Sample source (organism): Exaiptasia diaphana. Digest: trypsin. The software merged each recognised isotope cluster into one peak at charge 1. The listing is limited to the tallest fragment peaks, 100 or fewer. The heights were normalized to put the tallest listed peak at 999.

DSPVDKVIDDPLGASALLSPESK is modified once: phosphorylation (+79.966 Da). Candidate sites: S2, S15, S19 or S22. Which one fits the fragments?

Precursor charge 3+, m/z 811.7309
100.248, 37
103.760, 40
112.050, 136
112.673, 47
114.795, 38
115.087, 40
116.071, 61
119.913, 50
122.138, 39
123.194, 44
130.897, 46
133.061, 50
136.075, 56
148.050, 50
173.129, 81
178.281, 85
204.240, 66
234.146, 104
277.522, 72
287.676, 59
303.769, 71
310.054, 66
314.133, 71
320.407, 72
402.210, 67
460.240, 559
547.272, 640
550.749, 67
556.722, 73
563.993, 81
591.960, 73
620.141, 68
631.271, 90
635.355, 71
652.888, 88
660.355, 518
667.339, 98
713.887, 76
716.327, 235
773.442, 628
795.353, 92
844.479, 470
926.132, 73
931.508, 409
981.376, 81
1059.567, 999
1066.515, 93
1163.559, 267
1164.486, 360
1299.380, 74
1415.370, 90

A modification at S2 accounts for y9 at 931.508, y11 at 1059.567 and b10 at 1164.486, whereas one at S15 does not. Compatible with y5 at 547.272, y7 at 773.442 and y11 at 1059.567: S2. Not compatible: S19. A modification at S2 accounts for y5 at 547.272, y7 at 773.442 and y11 at 1059.567, whereas one at S22 does not. Result: site S2, DS(ph)PVDKVIDDPLGASALLSPESK.

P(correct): 99%
Interpreted peaks: 234.146: y2, 314.133: int. SPE, 460.240: y4, 547.272: y5, 631.271: b11++, 635.355: y13++, 660.355: y6, 667.339: b13-H3PO4++, 716.327: b13++, 773.442: y7, 795.353: b15++, 844.479: y8, 931.508: y9, 1059.567: y11, 1066.515: b10-H3PO4, 1163.559: b11-H3PO4, 1164.486: b10